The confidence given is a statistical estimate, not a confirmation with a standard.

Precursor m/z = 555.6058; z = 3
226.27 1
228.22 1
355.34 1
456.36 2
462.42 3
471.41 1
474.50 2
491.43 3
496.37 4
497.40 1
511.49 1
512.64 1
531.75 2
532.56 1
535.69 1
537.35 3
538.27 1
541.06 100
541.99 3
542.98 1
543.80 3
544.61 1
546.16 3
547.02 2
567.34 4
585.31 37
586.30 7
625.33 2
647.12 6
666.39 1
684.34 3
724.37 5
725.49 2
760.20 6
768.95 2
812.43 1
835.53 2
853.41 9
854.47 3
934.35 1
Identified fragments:
ion	m/z
y_4	496.37
y_5 +E	625.33
y_6 +V	724.37
y_7 +E	853.41
y_8++ +K	491.43
y_9++ +V	541.06
y_11++ +PD	647.12
b_6	684.34
b_7 +K	812.43
b_5-H2O	567.34
b_8-H2O++	462.42
b_5 or b_10++	585.31
y_4 isotope	497.40
y_6 isotope	725.49
y_7 isotope	854.47
Assignment: [+42.0106]-SDKPDVKEVESFDK (prob. 99%)
PTMs: acetylation on the N-terminus; Chemical formula: C72H113N17O28; Monoisotopic mass: 1663.7941 Da; Intensity explained: 77%; Cleavages seen: 7 of 13; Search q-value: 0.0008; Neutral mass: 1663.796 Da; Residues whose order the peaks leave open: S1-K3, P4-D5, S11-K14

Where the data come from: This sample is of Magallana gigas origin. Experimental condition: material: gill mitochondria. Protease used: trypsin. Which fragmentation method? CID. Fragments were measured at unit resolution, so match them within 0.5 m/z.